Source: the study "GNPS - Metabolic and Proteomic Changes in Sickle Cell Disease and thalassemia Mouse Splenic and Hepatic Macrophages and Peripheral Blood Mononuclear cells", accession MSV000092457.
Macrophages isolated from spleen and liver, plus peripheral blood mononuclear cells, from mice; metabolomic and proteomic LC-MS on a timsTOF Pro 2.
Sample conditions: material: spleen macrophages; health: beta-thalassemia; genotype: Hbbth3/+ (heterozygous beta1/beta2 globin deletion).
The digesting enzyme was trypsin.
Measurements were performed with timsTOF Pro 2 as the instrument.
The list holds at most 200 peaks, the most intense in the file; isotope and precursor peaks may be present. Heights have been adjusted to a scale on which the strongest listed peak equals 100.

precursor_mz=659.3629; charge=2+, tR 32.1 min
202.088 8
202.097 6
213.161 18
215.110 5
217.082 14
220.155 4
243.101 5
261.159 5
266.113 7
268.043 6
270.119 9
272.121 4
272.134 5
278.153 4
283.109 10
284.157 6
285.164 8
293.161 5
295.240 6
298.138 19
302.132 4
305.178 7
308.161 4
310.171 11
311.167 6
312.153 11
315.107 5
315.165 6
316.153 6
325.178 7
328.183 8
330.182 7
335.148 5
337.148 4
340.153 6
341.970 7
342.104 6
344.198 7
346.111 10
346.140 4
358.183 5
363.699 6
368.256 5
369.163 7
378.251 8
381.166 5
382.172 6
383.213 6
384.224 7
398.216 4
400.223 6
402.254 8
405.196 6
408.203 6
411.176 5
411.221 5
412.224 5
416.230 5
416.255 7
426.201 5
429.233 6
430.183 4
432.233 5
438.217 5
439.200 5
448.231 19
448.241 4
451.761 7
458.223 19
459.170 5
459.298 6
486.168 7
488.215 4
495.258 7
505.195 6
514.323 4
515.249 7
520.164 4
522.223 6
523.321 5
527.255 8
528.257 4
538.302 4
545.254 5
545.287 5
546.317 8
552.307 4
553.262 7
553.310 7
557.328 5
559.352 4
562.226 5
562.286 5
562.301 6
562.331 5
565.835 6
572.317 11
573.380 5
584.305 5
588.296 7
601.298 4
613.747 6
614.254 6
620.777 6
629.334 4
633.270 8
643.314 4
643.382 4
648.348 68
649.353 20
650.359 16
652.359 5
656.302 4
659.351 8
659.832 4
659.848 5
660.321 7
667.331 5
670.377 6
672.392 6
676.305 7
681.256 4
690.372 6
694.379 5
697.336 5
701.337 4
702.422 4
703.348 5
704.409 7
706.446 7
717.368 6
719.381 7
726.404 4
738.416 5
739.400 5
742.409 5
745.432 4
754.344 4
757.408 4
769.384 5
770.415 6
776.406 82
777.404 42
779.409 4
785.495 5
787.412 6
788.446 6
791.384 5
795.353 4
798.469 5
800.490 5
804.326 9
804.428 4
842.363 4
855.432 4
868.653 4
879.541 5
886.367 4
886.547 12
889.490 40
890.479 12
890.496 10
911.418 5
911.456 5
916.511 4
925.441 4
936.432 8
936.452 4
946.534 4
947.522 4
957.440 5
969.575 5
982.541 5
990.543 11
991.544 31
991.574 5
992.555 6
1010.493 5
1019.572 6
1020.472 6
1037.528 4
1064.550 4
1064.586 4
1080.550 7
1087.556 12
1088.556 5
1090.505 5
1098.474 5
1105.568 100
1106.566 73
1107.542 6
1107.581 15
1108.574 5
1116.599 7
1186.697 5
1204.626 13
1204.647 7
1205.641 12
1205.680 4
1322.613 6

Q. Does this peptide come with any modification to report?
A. Yes, it carries carbamidomethylation on C10.

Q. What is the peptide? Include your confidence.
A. IVDTLQSIIC(cam)R 0.99

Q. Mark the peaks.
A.
- b2, 213.161
- b3-H2O, 310.171
- b3, 328.183
- y2, 335.148
- b4-H2O, 411.221
- b4, 429.233
- y3, 448.231
- DTLQ internal, 458.223
- y5, 648.348
- y5 M+1, 649.353
- y5 M+2, 650.359
- b6-H2O, 652.359
- b6, 670.377
- b7-H2O, 739.400
- b7, 757.408
- y6, 776.406
- y6 M+1, 777.404
- y7, 889.490
- y7 M+1, 890.496
- y8, 990.543
- y9-H2O, 1087.556
- y9-H2O M+1, 1088.556
- y9, 1105.568
- y9 M+1, 1106.566
- y10, 1204.626

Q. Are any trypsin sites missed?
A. No missed cleavages.